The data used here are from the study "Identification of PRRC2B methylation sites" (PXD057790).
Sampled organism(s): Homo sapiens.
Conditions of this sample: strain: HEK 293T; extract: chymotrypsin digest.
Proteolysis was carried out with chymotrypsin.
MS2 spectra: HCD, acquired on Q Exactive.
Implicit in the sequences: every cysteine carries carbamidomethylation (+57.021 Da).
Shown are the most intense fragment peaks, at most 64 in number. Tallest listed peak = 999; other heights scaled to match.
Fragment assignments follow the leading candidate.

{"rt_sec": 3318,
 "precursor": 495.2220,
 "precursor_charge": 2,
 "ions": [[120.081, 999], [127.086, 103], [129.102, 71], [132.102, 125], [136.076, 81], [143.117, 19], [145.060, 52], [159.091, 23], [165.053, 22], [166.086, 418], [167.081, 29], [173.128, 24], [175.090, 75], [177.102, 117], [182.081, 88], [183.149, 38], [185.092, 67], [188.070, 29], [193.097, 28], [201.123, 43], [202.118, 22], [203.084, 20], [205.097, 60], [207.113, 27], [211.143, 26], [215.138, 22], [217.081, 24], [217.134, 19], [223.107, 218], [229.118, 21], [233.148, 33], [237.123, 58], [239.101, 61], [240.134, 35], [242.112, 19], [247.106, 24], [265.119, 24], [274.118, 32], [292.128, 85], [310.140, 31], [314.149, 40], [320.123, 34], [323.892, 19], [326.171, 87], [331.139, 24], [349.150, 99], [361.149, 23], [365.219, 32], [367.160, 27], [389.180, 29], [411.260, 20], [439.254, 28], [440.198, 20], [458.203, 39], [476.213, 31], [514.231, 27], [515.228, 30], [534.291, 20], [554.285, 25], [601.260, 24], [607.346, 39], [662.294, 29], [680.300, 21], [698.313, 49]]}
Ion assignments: 166.09 (y1); 223.11 (y2); 310.14 (y3); 367.16 (y4); 514.23 (y5); 601.26 (y6); 698.31 (y7); 145.06 (b2); 292.13 (b3); 389.18 (b4); 476.21 (b5); 680.30 (b7); 205.10 (y2-H2O); 349.15 (y4-H2O); 274.12 (b3-H2O); 458.20 (b5-H2O); 662.29 (b7-H2O); 167.08 (internal-PS-H2O); 185.09 (internal-PS); 120.08 (immonium F)
Peptide: SGFPSFGSGF, probability 99%
Mods: none | Calculated mass: 988.4290 Da | Intensity explained: 57% | Bonds covered: 8 of 9 | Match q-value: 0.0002 | Protein: DnaJ homolog subfamily B member 6 (DNAJB6, O75190) | Species: Homo sapiens | Measured neutral mass: 988.429 Da | Order not fixed by the main ion series: S1-G2